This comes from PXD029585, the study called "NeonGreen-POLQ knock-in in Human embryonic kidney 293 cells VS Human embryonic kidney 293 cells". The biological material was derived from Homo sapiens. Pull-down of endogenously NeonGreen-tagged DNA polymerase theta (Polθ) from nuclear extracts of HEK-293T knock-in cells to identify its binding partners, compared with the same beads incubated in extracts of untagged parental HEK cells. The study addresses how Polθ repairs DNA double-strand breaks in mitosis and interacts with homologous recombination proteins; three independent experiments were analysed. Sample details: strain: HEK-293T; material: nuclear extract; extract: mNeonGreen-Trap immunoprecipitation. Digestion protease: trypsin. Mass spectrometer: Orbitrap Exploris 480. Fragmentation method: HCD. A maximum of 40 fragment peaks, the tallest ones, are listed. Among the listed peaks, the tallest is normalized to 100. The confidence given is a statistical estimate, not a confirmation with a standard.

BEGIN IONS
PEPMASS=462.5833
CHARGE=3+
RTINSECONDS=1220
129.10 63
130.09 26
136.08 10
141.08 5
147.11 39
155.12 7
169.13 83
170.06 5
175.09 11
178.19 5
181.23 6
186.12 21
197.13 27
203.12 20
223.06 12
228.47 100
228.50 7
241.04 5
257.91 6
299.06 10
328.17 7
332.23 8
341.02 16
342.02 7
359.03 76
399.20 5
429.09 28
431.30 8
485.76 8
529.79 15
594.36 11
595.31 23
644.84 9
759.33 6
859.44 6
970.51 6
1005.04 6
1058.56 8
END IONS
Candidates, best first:
#1 PVMAQQHYVGKK [0.99]
Mods: none; Molecular formula: C62H100N18O16S; Matched intensity: 52%; Bonds covered: 8 of 11; From protein: Zinc finger protein 346 (ZNF346, Q9UL40); Order not fixed by the main ion series: Q5-H7, G10-K11
Peak annotations: 129.10 y1-18; 130.09 y1-17; 136.08 Imm-Y; 147.11 y1; 169.13 a2; 186.12 GK internal; 197.13 b2; 328.17 b3; 332.23 y3; 399.20 b4; 431.30 y4; 485.76 y8-17(2+); 529.79 y9(2+); 594.36 y5; 595.31 y10(2+); 644.84 y11(2+); 970.51 y8-17; 1058.56 y9